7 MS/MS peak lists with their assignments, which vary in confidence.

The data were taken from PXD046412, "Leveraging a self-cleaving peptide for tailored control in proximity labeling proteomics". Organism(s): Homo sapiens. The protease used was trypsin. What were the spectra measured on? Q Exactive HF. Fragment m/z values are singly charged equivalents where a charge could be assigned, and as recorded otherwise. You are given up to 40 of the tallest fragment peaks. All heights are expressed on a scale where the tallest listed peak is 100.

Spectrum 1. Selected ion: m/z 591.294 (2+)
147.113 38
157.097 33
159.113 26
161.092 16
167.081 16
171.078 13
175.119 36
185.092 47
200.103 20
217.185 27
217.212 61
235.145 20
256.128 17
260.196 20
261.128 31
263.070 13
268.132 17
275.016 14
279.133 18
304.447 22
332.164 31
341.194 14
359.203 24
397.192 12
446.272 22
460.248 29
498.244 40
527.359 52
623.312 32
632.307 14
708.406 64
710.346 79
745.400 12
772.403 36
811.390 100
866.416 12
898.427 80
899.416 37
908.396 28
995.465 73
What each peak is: 175.119 y(1) | 359.203 y(3) | 460.248 y(4) | 623.312 y(5) | 710.346 y(6) | 811.390 y(7) | 898.427 y(8) | 995.465 y(9) | 498.244 y(9) 2+ | 341.194 y(3)-H2O | 397.192 y(7)-H2O 2+ | 159.113 a(2) | 157.097 int. SP-CO | 167.081 int. SP-H2O | 185.092 int. SP
Rank 1: VSPSTSYTPSR - very high, 99%
PTMs: none; Cleavages seen: 8 of 10; Measured neutral mass: 1180.573 Da

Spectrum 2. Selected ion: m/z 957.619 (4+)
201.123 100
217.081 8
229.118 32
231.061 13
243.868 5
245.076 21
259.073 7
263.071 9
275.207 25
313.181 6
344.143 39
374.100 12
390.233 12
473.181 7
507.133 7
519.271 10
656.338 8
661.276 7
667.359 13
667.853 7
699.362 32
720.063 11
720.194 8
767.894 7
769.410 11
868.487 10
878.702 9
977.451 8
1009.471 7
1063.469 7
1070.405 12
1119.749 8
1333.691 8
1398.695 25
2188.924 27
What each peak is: 275.207 y(2) | 390.233 y(3) | 519.271 y(4) | 656.338 y(5) | 769.410 y(6) | 868.487 y(7) | 699.362 y(12) 2+ | 767.894 y(13) 2+ | 2188.924 y(19) | 229.118 b(2) | 344.143 b(3) | 473.181 b(4) | 667.359 y(12)-CH4SO 2+ | 201.123 a(2) | 217.081 int. DE-CO | 231.061 int. DD | 245.076 int. DE
Rank 1: DLDEM[+15.9949]DDDDDDDDVGDHDDDHPGM[+15.9949]EVVLHEDKK - high, 90%
PTMs: oxidation on M5 and oxidation on M24; Cleavages seen: 12 of 32; Measured neutral mass: 3826.447 Da

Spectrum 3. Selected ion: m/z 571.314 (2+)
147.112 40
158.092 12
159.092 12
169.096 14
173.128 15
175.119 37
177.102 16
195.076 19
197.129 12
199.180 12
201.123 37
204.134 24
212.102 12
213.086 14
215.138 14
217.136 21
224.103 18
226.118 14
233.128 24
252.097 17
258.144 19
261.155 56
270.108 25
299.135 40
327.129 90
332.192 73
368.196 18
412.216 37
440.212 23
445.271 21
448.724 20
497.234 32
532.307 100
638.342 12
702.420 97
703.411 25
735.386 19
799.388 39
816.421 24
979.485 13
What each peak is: 147.112 y(1) | 204.134 y(2) | 261.155 y(3) | 332.192 y(4) | 445.271 y(5) | 532.307 y(6) | 213.086 b(2) | 270.108 b(3) | 327.129 b(4) | 440.212 b(5) | 497.234 b(6) | 258.144 y(6)-NH3 2+ | 195.076 b(2)-H2O | 252.097 b(3)-H2O | 299.135 a(4) | 412.216 a(5) | 173.128 int. IS-CO | 201.123 int. IS
Rank 1: [-17.0265]-QTGGLGISIAGGK - very high, 99%
PTMs: cyclisation to pyroglutamate on the N-terminus; Cleavages seen: 11 of 12; Measured neutral mass: 1140.613 Da

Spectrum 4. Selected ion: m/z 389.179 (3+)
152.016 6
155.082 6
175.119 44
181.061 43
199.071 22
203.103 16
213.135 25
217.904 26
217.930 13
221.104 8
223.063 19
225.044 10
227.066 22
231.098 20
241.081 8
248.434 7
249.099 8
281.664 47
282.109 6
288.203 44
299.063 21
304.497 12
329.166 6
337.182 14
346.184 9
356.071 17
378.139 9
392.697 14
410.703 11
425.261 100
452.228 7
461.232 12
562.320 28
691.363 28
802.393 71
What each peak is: 175.119 y(1) | 288.203 y(2) | 425.261 y(3) | 213.135 y(3) 2+ | 562.320 y(4) | 281.664 y(4) 2+ | 691.363 y(5) | 346.184 y(5) 2+ | 410.703 y(6) 2+ | 461.232 y(7) 2+ | 337.182 y(5)-H2O 2+ | 802.393 y(6)-H2O | 452.228 y(7)-H2O 2+ | 227.066 b(2)-H2O | 203.103 int. TE-CO | 231.098 int. TE
Rank 1: EDTEEHHLR - very high, 99%
PTMs: none; Cleavages seen: 7 of 8; Measured neutral mass: 1164.515 Da

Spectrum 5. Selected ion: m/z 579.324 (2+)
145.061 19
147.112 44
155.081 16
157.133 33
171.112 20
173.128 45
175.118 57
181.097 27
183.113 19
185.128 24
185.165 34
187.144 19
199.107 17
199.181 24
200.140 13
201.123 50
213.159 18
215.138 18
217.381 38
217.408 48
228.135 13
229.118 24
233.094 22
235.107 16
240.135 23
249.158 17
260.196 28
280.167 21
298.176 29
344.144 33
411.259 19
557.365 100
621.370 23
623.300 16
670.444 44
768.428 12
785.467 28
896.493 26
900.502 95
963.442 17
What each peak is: 147.112 y(1) | 260.196 y(2) | 557.365 y(5) | 670.444 y(6) | 785.467 y(7) | 900.502 y(8) | 145.061 b(2) | 240.135 b(3)-H2O | 280.167 int. PTV-H2O | 298.176 int. PTV | 344.144 int. IDD | 411.259 int. LPTV
Rank 1: GSIDDLPTVLK - very high, 99%
PTMs: none; Cleavages seen: 7 of 10; Measured neutral mass: 1156.633 Da

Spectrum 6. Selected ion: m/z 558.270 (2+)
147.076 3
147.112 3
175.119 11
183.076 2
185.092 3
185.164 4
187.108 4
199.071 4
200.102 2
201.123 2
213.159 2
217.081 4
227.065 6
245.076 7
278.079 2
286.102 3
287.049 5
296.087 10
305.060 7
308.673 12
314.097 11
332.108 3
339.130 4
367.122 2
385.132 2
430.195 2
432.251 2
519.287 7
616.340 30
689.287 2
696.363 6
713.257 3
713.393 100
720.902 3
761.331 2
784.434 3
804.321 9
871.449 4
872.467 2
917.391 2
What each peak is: 175.119 y(1) | 432.251 y(4) | 519.287 y(5) | 616.340 y(6) | 308.673 y(6) 2+ | 713.393 y(7) | 784.434 y(8) | 245.076 b(2) | 332.108 b(3) | 696.363 y(7)-NH3 | 227.065 b(2)-H2O | 314.097 b(3)-H2O | 385.132 b(4)-H2O | 217.081 a(2) | 185.092 int. PS | 187.108 int. SV
Rank 1: EDSAPPSSVAR - very high, 99%
PTMs: none; Cleavages seen: 7 of 10; Measured neutral mass: 1114.525 Da

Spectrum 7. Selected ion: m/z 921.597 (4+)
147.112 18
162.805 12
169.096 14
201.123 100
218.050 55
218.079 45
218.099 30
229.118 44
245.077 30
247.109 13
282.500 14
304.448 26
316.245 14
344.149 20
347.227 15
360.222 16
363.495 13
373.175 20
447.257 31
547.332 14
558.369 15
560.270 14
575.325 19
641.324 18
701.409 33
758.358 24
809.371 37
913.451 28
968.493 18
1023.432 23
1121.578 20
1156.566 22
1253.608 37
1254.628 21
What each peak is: 147.112 y(1) | 641.324 y(5) | 968.493 y(8) | 1156.566 y(10) | 1253.608 y(11) | 229.118 b(2) | 344.149 b(3) | 373.175 y(3)-H2O | 201.123 a(2)
Rank 1: DLDEM[+15.9949]DDDDDDDDVGDHDDDHPGMEVVLHEDK - low, 60%; else anything else - low, 40%
Measured neutral mass: 3682.359 Da